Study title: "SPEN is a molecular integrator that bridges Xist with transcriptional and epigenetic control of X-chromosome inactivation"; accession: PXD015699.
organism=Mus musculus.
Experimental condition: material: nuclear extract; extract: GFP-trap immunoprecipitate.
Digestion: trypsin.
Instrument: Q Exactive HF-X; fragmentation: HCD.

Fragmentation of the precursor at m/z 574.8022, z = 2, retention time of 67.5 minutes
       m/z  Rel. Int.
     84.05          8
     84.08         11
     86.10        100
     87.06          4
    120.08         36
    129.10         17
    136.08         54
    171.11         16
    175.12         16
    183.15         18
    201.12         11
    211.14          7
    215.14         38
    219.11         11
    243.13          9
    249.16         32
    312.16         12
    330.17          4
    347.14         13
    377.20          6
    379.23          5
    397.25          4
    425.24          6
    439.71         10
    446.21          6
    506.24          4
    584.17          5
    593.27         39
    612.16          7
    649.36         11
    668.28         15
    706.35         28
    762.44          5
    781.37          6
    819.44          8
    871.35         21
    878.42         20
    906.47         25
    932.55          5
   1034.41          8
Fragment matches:
| m/z | ion |
|---|---|
| 175.12 | y1 |
| 377.20 | y3 |
| 506.24 | y4 |
| 593.27 | y5 |
| 706.35 | y6 |
| 819.44 | y7 |
| 906.47 | y8 |
| 243.13 | b2 |
| 330.17 | b3 |
| 312.16 | b3-H2O |
| 425.24 | b4-H2O |
| 215.14 | a2 |
| 201.12 | internal LS |
| 84.05 | Imm-E-H2O |
| 86.10 | Imm-L/I |
Peptide matches:
1) ELSLLSEMAR	0.99
Formula: C48H85N13O17S
Monoisotopic mass: 1147.5907 Da
Precursor error: -0.8 ppm
Bonds covered: 7 of 9
Source protein: RE1-silencing transcription factor (Rest, Q8VIG1)
Protein positions: 806-815
Taxon: Mus musculus
Residues the ladder does not order: E1-L2, M8-A9